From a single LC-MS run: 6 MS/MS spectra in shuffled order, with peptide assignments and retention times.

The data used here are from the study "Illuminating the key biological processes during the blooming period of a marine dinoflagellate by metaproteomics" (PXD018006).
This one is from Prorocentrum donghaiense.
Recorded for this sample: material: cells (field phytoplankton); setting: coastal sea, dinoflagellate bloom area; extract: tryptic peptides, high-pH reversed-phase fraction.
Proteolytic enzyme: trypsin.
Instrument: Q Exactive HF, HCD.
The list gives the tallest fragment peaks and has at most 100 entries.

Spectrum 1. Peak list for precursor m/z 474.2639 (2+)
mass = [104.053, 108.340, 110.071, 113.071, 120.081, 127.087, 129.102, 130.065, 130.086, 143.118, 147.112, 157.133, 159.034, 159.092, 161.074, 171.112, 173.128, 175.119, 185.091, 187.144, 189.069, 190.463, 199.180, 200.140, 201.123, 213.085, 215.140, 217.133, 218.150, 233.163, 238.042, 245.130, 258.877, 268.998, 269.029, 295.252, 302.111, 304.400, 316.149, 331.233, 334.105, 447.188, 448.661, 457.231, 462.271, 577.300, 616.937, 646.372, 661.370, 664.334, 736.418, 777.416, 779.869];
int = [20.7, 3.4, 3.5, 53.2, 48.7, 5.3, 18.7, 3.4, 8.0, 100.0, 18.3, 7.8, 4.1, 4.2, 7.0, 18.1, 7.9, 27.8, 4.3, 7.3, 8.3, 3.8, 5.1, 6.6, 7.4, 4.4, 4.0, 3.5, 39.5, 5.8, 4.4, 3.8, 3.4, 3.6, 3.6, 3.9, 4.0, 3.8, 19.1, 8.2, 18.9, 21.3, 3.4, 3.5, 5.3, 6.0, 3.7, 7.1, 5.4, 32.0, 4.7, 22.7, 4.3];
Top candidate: GLISDMIAK
Confidence in the match: very strong
Ions assigned: 147.112 y1+, 218.150 y2+, 331.233 y3+, 462.271 y4+, 577.300 y5+, 664.334 y6+, 777.416 y7+, 171.112 b2+, 129.102 y1-H2O+, 130.086 y1-NH3+, 200.140 y2-H2O+, 201.123 y2-NH3+, 143.118 a2+, 245.130 internal-MI, 316.149 internal-ISD, 334.105 internal-SDM, 447.188 internal-ISDM, 104.053 immonium M
tR = 36.1 min

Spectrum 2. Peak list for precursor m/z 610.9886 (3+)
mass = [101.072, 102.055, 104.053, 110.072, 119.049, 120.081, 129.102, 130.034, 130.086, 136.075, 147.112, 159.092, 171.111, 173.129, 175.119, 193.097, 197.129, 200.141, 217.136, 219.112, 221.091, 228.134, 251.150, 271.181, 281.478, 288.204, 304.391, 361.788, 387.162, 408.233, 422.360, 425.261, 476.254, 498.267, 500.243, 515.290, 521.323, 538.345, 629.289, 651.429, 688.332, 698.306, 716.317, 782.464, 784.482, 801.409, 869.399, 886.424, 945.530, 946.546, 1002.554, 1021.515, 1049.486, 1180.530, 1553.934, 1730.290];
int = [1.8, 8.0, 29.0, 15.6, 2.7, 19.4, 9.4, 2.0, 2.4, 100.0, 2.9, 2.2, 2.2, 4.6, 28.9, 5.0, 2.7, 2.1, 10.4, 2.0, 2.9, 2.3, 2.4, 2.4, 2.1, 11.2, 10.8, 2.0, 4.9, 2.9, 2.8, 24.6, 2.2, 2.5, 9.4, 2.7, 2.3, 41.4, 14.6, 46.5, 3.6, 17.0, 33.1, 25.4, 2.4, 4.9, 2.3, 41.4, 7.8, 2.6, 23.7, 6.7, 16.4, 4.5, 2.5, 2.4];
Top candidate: RDDLESLGYMLLHLR
Confidence in the match: very strong
Ions assigned: 175.119 y1+, 288.204 y2+, 425.261 y3+, 538.345 y4+, 651.429 y5+, 782.464 y6+, 945.530 y7+, 1002.554 y8+, 387.162 b3+, 500.243 b4+, 629.289 b5+, 716.317 b6+, 886.424 b8+, 1049.486 b9+, 1180.530 b10+, 408.233 y3-NH3+, 521.323 y4-NH3+, 698.306 b6-H2O+, 869.399 b8-NH3+, 171.111 internal-LG, 193.097 internal-GY-CO, 221.091 internal-GY, 251.150 internal-LH, 102.055 immonium E, 104.053 immonium M, 110.072 immonium H, 136.075 immonium Y
tR = 54.2 min

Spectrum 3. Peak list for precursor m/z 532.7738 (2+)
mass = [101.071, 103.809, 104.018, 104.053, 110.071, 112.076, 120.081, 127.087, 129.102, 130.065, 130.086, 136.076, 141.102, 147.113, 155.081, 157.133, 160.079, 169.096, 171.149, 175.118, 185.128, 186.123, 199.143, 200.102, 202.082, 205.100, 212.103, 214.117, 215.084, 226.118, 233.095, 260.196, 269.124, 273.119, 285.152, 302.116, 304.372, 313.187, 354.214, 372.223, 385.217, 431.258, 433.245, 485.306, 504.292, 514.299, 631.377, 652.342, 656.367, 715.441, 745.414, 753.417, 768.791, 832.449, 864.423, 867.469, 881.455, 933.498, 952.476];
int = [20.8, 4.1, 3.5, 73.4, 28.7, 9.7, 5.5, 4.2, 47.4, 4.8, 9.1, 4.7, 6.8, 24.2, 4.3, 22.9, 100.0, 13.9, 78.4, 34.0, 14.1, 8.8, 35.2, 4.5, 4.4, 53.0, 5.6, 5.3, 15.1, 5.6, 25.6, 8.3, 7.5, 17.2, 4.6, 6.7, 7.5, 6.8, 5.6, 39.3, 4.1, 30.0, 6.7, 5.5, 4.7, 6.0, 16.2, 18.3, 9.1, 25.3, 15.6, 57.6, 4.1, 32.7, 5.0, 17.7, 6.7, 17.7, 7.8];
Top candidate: MTSNVTGNLK
Confidence in the match: very strong
Ions assigned: 147.113 y1+, 260.196 y2+, 431.258 y4+, 631.377 y6+, 745.414 y7+, 832.449 y8+, 933.498 y9+, 233.095 b2+, 129.102 y1-H2O+, 130.086 y1-NH3+, 514.299 y5-H2O+, 215.084 b2-H2O+, 302.116 b3-H2O+, 205.100 a2+, 273.119 internal-TGN, 104.053 immonium M
tR = 18.9 min

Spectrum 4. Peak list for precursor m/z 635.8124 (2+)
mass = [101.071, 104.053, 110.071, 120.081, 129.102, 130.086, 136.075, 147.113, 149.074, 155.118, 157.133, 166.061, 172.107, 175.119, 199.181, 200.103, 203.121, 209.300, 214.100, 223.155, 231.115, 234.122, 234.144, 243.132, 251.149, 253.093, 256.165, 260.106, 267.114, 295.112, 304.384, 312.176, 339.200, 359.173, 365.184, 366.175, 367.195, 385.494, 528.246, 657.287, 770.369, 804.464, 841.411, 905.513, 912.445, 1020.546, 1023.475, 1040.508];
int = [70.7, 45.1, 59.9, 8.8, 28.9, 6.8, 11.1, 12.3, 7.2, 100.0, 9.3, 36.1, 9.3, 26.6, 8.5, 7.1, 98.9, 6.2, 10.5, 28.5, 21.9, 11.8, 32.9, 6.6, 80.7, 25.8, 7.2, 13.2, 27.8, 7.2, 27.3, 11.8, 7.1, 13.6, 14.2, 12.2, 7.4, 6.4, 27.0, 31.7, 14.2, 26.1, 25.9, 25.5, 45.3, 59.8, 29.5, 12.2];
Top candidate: VMQAAIEYMSK
Confidence in the match: very strong
Ions assigned: 147.113 y1+, 234.144 y2+, 365.184 y3+, 528.246 y4+, 657.287 y5+, 770.369 y6+, 841.411 y7+, 912.445 y8+, 1040.508 y9+, 231.115 b2+, 359.173 b3+, 129.102 y1-H2O+, 130.086 y1-NH3+, 1023.475 y9-NH3+, 203.121 a2+, 256.165 internal-AAI, 101.071 immonium Q, 104.053 immonium M, 136.075 immonium Y
tR = 32.8 min

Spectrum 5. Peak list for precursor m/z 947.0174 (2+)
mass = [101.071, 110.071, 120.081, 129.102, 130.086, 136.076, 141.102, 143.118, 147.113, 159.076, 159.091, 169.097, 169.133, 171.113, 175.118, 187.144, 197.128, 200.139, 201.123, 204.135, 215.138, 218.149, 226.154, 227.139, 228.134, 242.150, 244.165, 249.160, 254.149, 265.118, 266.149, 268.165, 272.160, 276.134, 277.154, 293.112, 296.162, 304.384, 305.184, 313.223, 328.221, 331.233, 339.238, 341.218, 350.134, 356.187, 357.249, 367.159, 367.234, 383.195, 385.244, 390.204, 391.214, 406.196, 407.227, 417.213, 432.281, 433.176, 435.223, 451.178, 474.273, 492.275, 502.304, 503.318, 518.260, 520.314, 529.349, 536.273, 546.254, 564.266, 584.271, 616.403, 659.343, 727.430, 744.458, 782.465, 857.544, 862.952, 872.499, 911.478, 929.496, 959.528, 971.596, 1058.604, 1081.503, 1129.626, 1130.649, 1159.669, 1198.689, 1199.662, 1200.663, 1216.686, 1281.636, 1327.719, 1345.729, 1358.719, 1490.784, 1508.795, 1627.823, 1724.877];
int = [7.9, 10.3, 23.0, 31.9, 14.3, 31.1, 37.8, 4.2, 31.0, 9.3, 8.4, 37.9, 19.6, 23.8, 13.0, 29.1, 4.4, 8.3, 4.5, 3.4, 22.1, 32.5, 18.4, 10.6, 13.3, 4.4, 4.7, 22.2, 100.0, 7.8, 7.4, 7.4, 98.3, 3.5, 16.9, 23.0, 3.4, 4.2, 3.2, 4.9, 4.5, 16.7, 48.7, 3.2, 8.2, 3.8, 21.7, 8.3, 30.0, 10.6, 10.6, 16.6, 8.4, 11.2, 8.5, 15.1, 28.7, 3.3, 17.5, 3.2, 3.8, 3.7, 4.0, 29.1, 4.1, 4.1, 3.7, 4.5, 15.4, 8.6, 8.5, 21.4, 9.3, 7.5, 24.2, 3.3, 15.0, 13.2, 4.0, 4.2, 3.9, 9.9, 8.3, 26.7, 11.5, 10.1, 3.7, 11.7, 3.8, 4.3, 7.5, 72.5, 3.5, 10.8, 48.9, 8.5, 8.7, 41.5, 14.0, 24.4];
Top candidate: IGTIYEGTSNIQLATIAK
Confidence in the match: very strong
Ions assigned: 147.113 y1+, 218.149 y2+, 331.233 y3+, 432.281 y4+, 503.318 y5+, 616.403 y6+, 744.458 y7+, 857.544 y8+, 971.596 y9+, 1159.669 y11+, 1216.686 y12+, 1345.729 y13+, 1508.795 y14+, 171.113 b2+, 272.160 b3+, 385.244 b4+, 129.102 y1-H2O+, 130.086 y1-NH3+, 200.139 y2-H2O+, 201.123 y2-NH3+, 313.223 y3-H2O+, 727.430 y7-NH3+, 1199.662 y12-NH3+, 1327.719 y13-H2O+, 1490.784 y14-H2O+, 254.149 b3-H2O+, 367.234 b4-H2O+, 659.343 b6-H2O+, 143.118 a2+, 244.165 a3+, 357.249 a4+, 159.076 internal-GT, 187.144 internal-TI-CO, 197.128 internal-TI-H2O, 215.138 internal-TI, 228.134 internal-NI, 242.150 internal-IQ, 249.160 internal-IY-CO, 265.118 internal-YE-CO, 277.154 internal-IY, 293.112 internal-YE, 350.134 internal-YEG, 406.196 internal-IYE, 435.223 internal-GTIY, 451.178 internal-YEGT, 101.071 immonium Q, 136.076 immonium Y
tR = 39.1 min

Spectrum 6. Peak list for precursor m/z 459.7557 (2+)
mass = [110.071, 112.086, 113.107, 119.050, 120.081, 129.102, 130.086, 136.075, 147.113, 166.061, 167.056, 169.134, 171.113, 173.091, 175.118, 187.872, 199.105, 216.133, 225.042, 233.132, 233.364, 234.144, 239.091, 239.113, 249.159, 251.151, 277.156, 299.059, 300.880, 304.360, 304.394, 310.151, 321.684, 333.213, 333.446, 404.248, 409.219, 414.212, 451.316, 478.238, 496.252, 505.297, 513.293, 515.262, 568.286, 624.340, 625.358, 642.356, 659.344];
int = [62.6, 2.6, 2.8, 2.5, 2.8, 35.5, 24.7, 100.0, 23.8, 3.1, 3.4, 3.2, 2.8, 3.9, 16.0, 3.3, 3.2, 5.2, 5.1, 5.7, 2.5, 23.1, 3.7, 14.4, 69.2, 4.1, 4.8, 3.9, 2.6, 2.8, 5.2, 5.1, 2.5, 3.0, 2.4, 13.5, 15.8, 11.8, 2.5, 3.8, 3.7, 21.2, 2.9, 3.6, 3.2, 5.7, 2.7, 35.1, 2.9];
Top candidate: YIHTAVSK
Confidence in the match: very strong
Ions assigned: 147.113 y1+, 234.144 y2+, 333.213 y3+, 404.248 y4+, 505.297 y5+, 642.356 y6+, 321.684 y6++, 277.156 b2+, 414.212 b3+, 515.262 b4+, 129.102 y1-H2O+, 130.086 y1-NH3+, 216.133 y2-H2O+, 624.340 y6-H2O+, 568.286 b5-H2O+, 249.159 a2+, 171.113 internal-AV, 173.091 internal-TA, 239.113 internal-HT, 251.151 internal-IH, 310.151 internal-HTA, 409.219 internal-HTAV, 110.071 immonium H, 136.075 immonium Y
tR = 13.8 min